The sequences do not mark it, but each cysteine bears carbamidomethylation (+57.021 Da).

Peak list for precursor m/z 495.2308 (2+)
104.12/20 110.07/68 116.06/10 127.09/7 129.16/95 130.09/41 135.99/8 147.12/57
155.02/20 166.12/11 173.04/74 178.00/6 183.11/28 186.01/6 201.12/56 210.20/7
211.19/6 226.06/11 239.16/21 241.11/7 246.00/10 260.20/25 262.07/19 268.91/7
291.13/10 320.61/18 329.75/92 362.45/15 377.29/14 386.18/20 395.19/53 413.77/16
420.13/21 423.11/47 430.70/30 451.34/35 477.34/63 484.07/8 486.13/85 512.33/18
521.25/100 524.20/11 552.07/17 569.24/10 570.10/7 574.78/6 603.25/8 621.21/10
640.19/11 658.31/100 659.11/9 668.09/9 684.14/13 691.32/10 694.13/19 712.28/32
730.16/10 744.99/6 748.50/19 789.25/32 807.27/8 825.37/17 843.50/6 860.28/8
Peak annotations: immonium M at 104.12; immonium H at 110.07; y1-H2O at 129.16; y1 at 147.12; a2 at 173.04; b2-H2O at 183.11; b2 at 201.12; y2 at 260.20; y5²⁺ at 329.75; y6²⁺ at 395.19; y3 at 420.13; y7²⁺ at 430.70; precursor-H2O²⁺ at 486.13; y4 at 521.25; y5 at 658.31; b6-H2O at 712.28; b6 at 730.16; y6 at 789.25; b7-H2O at 825.37; y7 at 860.28
Best candidate: EAMHTCLK - confident, 99%
PTMs: only the fixed ones
Chemical formula: C40H68N12O13S2
Error: +0.0 ppm
Cleavages seen: 7 of 7

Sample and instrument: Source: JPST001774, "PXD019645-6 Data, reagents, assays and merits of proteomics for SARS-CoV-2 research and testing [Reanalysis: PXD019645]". Peptides were produced with trypsin as the protease. Instrument used: Orbitrap Fusion Lumos. Fragment masses are of low resolution, good to about 0.5 m/z.